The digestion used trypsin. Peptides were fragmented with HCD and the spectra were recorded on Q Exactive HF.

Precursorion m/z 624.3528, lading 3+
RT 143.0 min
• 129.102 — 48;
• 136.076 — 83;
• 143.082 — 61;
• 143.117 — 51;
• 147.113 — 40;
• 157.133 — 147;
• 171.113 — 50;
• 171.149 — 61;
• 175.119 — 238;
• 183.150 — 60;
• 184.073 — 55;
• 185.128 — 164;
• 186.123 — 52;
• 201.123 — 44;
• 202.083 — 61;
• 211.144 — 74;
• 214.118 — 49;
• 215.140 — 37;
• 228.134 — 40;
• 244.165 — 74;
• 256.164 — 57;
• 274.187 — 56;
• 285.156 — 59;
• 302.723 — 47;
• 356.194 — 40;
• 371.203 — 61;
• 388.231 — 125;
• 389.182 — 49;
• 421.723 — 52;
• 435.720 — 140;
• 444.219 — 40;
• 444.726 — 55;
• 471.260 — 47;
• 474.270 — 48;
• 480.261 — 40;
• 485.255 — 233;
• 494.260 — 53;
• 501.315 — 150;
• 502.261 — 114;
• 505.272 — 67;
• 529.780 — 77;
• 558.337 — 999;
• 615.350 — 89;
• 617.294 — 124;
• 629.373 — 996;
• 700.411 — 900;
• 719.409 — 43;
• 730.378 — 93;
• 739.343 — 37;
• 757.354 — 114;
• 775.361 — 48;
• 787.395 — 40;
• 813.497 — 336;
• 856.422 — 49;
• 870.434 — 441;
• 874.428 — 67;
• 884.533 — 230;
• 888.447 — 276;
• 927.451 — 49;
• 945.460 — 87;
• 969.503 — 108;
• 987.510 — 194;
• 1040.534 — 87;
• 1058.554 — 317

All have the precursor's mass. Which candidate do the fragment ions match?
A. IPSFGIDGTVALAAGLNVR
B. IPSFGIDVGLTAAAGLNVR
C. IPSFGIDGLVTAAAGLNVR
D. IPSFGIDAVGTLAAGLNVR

IPSFGIDGTVALAAGLNVR, listed as A. Ion types: b and y; matched: 17 for A, 11 for B, 12 for C and 13 for D.

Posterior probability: 0.98
Labelled peaks: internal-AA (143.082); internal-GI-CO (143.117); internal-AL-CO (157.133); internal-GI (171.113); y1 (175.119); a2 (183.150); internal-AL (185.128); internal-NV-CO (186.123); internal-TV (201.123); b2 (211.144); internal-NV (214.118); internal-LN (228.134); internal-ALA (256.164); y2 (274.187); internal-GLN (285.156); internal-AGLN (356.194); y3-NH3 (371.203); y3 (388.231); internal-PSFG (389.182); a5 (474.270); y4 (501.315); b5 (502.261); y5 (558.337); b6 (615.350); internal-PSFGID (617.294); y6 (629.373); y7 (700.411); b7 (730.378); b8 (787.395); y8 (813.497); b9-H2O (870.434); y9 (884.533); b9 (888.447); b10-H2O (969.503); b10 (987.510); b11-H2O (1040.534); b11 (1058.554)